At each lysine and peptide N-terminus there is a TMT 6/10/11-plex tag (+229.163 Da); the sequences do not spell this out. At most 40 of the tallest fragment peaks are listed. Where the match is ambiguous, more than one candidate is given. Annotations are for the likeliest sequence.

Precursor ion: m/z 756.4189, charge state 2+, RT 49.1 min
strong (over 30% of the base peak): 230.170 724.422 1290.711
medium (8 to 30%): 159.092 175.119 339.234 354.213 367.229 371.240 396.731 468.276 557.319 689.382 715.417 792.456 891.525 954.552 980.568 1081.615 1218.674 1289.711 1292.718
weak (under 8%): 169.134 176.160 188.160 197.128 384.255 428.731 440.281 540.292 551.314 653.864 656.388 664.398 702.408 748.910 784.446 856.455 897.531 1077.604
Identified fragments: 159.09 (imm W), 175.12 (y_1), 230.17 (tag ion), 339.23 (a_1), 354.21 (y_3-17), 367.23 (b_1), 371.24 (y_3), 428.73 (b_5^2+), 440.28 (a_2), 468.28 (b_2), 540.29 (y_4-17), 551.31 (b_3-64), 557.32 (y_4), 656.39 (y_5), 664.40 (b_4-64), 724.42 (p-64^2+), 784.45 (y_6), 792.46 (b_5-64), 856.46 (b_5), 891.53 (b_6-64), 897.53 (y_7), 980.57 (y_8-64), 1077.60 (b_7-64), 1081.62 (y_9-64)
Best candidate: HTM(ox)LQVWPVR (prob. 99%)
PTMs: oxidation on M3; Chemical formula: C66[13C]4H111N18[15N]O16S; Monoisotopic mass: 1510.8281 Da; Intensity explained: 69%; Neutral mass: 1510.823 Da

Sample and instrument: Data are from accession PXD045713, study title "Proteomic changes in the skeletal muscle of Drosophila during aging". Organism of origin: Drosophila melanogaster. The sample: run type: fraction series; strain: w1118; material: thorax (skeletal muscle), male; mixed conditions: age 1 week and 8 weeks; fraction: 11. Digestion: trypsin. Spectra from Orbitrap Fusion, fragmentation method HCD.